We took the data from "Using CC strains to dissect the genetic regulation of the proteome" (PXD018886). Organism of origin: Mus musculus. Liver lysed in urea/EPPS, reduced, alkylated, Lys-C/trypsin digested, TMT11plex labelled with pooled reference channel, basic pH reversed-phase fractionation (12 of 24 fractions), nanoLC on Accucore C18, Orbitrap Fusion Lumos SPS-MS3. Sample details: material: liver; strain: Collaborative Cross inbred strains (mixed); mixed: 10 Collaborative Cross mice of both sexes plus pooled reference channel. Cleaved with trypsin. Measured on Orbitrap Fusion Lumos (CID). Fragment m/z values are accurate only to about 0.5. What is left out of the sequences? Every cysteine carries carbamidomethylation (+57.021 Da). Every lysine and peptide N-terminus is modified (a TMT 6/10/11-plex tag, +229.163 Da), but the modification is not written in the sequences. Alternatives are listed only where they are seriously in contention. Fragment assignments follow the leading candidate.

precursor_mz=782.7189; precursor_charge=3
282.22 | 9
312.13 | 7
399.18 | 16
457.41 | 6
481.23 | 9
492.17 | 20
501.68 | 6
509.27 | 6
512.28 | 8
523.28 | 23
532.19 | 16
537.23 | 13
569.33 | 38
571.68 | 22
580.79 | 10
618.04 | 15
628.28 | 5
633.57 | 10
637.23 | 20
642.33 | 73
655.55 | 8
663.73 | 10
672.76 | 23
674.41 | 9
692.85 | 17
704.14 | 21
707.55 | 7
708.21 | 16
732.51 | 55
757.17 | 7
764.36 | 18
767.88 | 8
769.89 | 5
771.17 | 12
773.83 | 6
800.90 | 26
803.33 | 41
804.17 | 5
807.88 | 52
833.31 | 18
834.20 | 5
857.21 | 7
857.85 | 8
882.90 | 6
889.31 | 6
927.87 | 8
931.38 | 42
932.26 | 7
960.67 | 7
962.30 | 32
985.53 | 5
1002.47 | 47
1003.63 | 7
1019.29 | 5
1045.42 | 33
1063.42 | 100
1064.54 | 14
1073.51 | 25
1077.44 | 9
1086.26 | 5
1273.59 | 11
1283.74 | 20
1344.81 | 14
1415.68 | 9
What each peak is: 312.13 is y2 | 399.18 is y3 | 512.28 is y4 | 569.33 is y5 | 732.51 is y6 | 803.33 is y7 | 931.38 is y8 | 1002.47 is y9 | 501.68 is y9^2 | 1073.51 is y10 | 537.23 is y10^2 | 1283.74 is y12 | 642.33 is y12^2 | 692.85 is y13^2 | 927.87 is y17^2 | 492.17 is b2 | 833.31 is b5 | 962.30 is b6 | 1063.42 is b7 | 532.19 is b7^2 | 1273.59 is b9 | 637.23 is b9^2 | 672.76 is b10^2 | 1415.68 is b11 | 708.21 is b11^2 | 807.88 is b13^2 | 889.31 is b14^2 | 1045.42 is b7-18 | 628.28 is b9-18^2 | 663.73 is b10-18^2 | 1077.44 is b18-18^2 | 580.79 is b8^2 or y16-18^3 | 804.17 is y7+i | 834.20 is b5+i | 932.26 is y8+i | 1003.63 is y9+i | 1064.54 is b7+i
Top hit: MMPDEETPLAAQAYGLSHR - very high
Elemental formula: C98[13C]4H161N26[15N]O32S2; Mass error: +0.1 ppm; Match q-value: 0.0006; Protein's organism: Mus musculus; Measured neutral mass: 2345.135 Da; Peptide ends: one end was not made by the enzyme; Order not shown by the fragments: M1-M2, P3-E5, P8-L9, H18-R19